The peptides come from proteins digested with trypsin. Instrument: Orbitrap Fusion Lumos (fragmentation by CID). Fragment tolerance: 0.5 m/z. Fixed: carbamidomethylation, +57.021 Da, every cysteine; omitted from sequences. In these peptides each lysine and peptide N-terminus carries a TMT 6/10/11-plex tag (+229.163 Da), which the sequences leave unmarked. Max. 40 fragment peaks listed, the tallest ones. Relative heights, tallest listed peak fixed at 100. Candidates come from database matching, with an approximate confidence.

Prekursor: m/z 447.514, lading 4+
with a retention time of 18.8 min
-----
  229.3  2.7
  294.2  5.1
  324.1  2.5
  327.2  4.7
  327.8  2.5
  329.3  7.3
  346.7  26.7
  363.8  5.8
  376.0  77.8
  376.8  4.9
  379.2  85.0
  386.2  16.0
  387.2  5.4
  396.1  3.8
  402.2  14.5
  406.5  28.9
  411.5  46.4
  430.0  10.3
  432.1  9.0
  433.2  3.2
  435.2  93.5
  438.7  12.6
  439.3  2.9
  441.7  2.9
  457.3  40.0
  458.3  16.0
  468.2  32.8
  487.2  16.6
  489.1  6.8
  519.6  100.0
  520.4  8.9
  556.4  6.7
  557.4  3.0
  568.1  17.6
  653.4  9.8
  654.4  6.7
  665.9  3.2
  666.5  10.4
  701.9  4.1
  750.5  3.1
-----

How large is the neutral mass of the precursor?
In daltons, 1786.027, from (m/z − 1.00728) × 4.

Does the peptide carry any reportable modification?
No modification to report.

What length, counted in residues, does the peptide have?
A total of 13 residues.

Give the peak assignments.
{"329.3": "y3 +PGR", "386.2": "y4 +G", "457.3": "y5 +A", "229.3": "y5^2", "556.4": "y6 +V", "653.4": "y7 +P", "327.2": "y7^2", "750.5": "y8 +P", "376.0": "y8^2", "406.5": "b3^2 +SHK", "568.1": "b6^2 +PEP", "379.2": "b6^3", "411.5": "b7^3 +P", "665.9": "b8^2 +V", "468.2": "b9^3 +A", "487.2": "b10^3 +G", "519.6": "b5^2 or b11^3", "387.2": "y4 M+1", "458.3": "y5 M+1", "557.4": "y6 M+1"}

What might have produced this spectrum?
SHKPEPPVAGPGR
Confidence in the match: confident, 99%
Other candidates: none close

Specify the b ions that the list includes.
b3, b6, b7, b8, b9 and b10.

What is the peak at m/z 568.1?
You are looking at b6^2 at m/z 568.1, which corresponds to the first 6 residues (SHKPEP), charge 2+.

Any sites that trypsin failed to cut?
No site was missed.